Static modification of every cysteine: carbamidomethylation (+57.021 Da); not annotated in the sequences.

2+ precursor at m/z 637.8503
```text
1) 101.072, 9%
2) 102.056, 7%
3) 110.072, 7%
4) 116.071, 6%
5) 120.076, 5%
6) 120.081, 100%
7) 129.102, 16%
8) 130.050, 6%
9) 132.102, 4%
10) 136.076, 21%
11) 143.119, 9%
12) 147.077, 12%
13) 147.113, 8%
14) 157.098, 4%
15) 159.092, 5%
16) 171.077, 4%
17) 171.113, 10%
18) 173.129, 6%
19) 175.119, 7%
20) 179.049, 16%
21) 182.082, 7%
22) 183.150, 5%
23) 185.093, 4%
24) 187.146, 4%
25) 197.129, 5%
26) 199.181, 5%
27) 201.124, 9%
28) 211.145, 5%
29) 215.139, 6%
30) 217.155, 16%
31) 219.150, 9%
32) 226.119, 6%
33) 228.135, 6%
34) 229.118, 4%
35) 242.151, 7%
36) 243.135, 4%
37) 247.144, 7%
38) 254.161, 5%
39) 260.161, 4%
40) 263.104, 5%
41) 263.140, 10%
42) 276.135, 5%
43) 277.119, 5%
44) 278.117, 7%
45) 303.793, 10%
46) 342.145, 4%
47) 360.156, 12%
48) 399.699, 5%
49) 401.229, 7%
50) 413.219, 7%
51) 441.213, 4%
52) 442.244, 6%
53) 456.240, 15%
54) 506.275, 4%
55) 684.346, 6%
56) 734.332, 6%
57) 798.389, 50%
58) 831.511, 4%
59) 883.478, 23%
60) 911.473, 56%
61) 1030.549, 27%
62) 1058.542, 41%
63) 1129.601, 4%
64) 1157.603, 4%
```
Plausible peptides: {"RPFPGENIFVV": 0.99}
Modified residues: none | Molecular formula: C61H91N15O15 | Theoretical neutral mass: 1273.6819 Da | Intensity explained: 54% | Cleavages seen: 7 of 10 | Protein: Amine oxidase (LOC116296883, A0A6P8HWT9) | Residues: 496-506 | Observed mass: 1273.686 Da | Residues the ladder does not order: R1-P2, P4-E6
Interpreted peaks:
| m/z | ion |
|---|---|
| 120.081 | immonium F |
| 911.473 | b8 |
| 798.389 | b7 |
| 1058.542 | b9 |
| 1030.549 | a9 |
| 883.478 | a8 |
| 217.155 | y2 |
| 456.240 | b8^2+ |
| 219.150 | int. FV-28 |
| 102.056 | immonium E |
| 247.144 | int. FV |
| 401.229 | b3 |
| 228.135 | int. NI |
| 684.346 | b6 |
| 399.699 | b7^2+ |
| 254.161 | b2 |
| 1157.603 | b10 |

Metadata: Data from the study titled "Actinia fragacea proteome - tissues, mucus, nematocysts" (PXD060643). In terms of species, the sample is from Actinia fragacea. Recorded for this sample: extract: SDT buffer protein extract, trypsin digest. Enzymatic digestion was performed using trypsin. Mass spectrometer Q Exactive HF, fragmentation HCD.